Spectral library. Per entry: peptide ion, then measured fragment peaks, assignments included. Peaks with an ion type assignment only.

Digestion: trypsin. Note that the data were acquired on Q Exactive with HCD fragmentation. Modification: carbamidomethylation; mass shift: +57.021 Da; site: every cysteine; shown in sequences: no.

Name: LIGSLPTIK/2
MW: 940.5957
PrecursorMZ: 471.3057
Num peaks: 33
129.10 298 y1-H2O
130.09 151 y1-NH3
143.12 51 int IG-CO
147.11 210 y1
171.11 107 int IG
173.13 39 int SL-CO
181.10 178 int PT-H2O
183.11 48 int SL-H2O
183.15 31 int LP-CO
197.13 38 int TI-H2O
199.11 148 int PT
199.18 999 a2
201.12 63 int SL
211.14 31 int LP
215.14 43 int TI
227.18 116 b2
240.13 100 int IGS-H2O
242.19 46 y2-H2O
258.14 84 int IGS
260.20 153 y2
284.20 70 b3
294.18 149 int LPT-H2O
312.19 74 int LPT
343.23 41 y3-H2O
353.22 53 b4-H2O
361.24 59 y3
371.23 94 b4
440.29 138 y4-H2O
458.30 738 y4
571.39 66 y5
658.41 51 y6
697.42 86 y7-H2O
715.44 805 y7
Chance of being right: 99%

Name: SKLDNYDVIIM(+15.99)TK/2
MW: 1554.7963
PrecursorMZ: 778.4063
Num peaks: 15
129.10 999 y1-H2O
130.09 279 y1-NH3
136.08 333 Y immonium
147.11 397 y1
216.13 234 b2
248.16 97 y2
311.21 57 b3-H2O
329.22 58 b3
331.20 116 y3-CH4SO
395.20 130 y3
508.28 109 y4
720.43 55 y6
721.35 71 b6
835.46 57 y7
1163.59 104 y10-CH4SO
Chance of being right: 99%

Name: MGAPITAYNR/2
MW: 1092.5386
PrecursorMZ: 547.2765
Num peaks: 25
136.08 322 Y immonium
141.10 89 int AP-CO
158.09 72 y1-NH3
161.07 98 a2
169.10 118 int AP
175.12 280 y1
183.15 793 int PI-CO
187.14 55 int IT-CO
189.07 538 b2
197.13 118 int IT-H2O
211.14 234 int PI
215.14 53 int IT
226.12 46 int GAP
260.11 223 b3
272.14 67 y2-NH3
312.19 52 int PIT
408.72 56 y7-H2O++
417.73 87 y7++
435.20 54 y3-NH3
452.23 89 y3
523.26 229 y4
624.31 999 y5
737.39 319 y6
834.45 547 y7
962.50 230 y9
Chance of being right: 99%

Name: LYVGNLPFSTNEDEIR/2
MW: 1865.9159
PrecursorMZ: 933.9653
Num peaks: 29
120.08 56 F immonium
136.08 226 Y immonium
172.07 60 int GN
175.12 107 y1
228.13 24 int NL
249.16 264 a2
271.14 129 int VGN
277.15 215 b2
285.16 98 int GNL
288.20 106 y2
320.16 26 int YVG
384.23 91 int VGNL
417.25 72 y3
530.26 78 b5-NH3
532.27 59 y4
547.28 64 b5
595.27 23 y10-H2O++
604.29 32 y10++
643.34 41 b6-NH3
660.37 29 b6
876.40 40 y7
963.44 86 y8
1110.51 82 y9
1189.55 40 y10-H2O
1190.54 47 y10-NH3
1207.56 999 y10
1320.65 70 y11
1491.70 88 y13
1590.79 25 y14
Chance of being right: 99%